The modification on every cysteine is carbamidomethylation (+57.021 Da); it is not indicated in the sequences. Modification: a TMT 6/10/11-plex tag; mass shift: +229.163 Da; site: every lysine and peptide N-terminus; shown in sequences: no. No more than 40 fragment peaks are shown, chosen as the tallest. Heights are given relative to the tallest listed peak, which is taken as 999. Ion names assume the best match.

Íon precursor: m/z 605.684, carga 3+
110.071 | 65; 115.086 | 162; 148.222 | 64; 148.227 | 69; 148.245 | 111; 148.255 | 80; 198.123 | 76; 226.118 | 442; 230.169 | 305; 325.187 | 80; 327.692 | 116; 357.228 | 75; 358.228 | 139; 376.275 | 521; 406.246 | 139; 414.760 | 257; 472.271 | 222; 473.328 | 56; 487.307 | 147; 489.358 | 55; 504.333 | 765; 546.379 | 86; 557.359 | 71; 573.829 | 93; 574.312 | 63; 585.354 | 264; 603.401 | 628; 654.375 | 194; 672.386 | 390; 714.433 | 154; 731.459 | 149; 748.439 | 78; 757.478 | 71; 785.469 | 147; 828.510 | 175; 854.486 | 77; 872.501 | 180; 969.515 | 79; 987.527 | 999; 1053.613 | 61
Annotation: 198.123 = internal PQ-CO | 226.118 = internal PQ | 230.169 = cleaved tag | 325.187 = internal PQV | 358.228 = b1 | 376.275 = y1 | 406.246 = y5-NH3²⁺ | 414.760 = y5²⁺ | 472.271 = b2 | 487.307 = y2-NH3 | 504.333 = y2 | 557.359 = a3 | 585.354 = b3 | 603.401 = y3 | 654.375 = b4-H2O | 672.386 = b4 | 714.433 = y4-NH3 | 731.459 = y4 | 757.478 = a5 | 785.469 = b5 | 828.510 = y5 | 854.486 = b6-H2O | 872.501 = b6 | 969.515 = b7-H2O | 987.527 = b7
Likeliest peptide: QNLSLSDPQVQK
Assignment confidence: confident, 99%
Formula: C73[13C]8H137N19[15N]2O25
Calculated monoisotopic mass: 1814.0304 Da
Explained intensity: 84%
Backbone bonds with an ion: 11 of 11
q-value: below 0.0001

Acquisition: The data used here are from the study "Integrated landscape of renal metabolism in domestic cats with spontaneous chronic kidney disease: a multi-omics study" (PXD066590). The sample is from Felis catus. Sample conditions: material: kidney cortex. Enzymatic digestion was performed using trypsin. The experiment used Orbitrap Fusion Lumos as its mass spectrometer.